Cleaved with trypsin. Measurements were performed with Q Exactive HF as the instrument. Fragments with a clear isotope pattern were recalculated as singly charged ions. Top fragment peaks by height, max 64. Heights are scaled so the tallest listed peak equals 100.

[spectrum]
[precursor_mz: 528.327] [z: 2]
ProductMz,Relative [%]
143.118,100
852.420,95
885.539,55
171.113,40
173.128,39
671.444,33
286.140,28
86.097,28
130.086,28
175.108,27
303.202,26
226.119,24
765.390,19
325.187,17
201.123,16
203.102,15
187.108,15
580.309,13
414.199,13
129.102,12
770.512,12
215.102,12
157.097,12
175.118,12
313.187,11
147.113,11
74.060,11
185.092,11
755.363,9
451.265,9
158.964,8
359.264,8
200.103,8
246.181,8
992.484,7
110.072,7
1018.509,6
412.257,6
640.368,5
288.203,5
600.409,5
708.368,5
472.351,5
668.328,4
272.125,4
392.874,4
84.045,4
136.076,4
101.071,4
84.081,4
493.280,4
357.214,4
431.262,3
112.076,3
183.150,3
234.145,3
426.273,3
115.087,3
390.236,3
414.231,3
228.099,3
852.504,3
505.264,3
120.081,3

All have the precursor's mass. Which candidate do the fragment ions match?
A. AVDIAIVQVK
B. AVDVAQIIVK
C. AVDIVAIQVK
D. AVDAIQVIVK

B
Matches among the b and y ions: 6 for A, 10 for B, 6 for C and 7 for D.

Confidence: confident, 99%
What each peak is:
immonium Q-NH3	84.05
immonium K-NH3	84.08
immonium L/I	86.10
immonium Q	101.07
y1-H2O	129.10
y1-NH3	130.09
a2	143.12
y1	147.11
b2	171.11
y2	246.18
b3	286.14
internal AQI	313.19
y3	359.26
internal VAQI	412.26
internal DVAQ	414.20
internal AQII	426.27
y4	472.35
y5	600.41
y6	671.44
y7	770.51
y8	885.54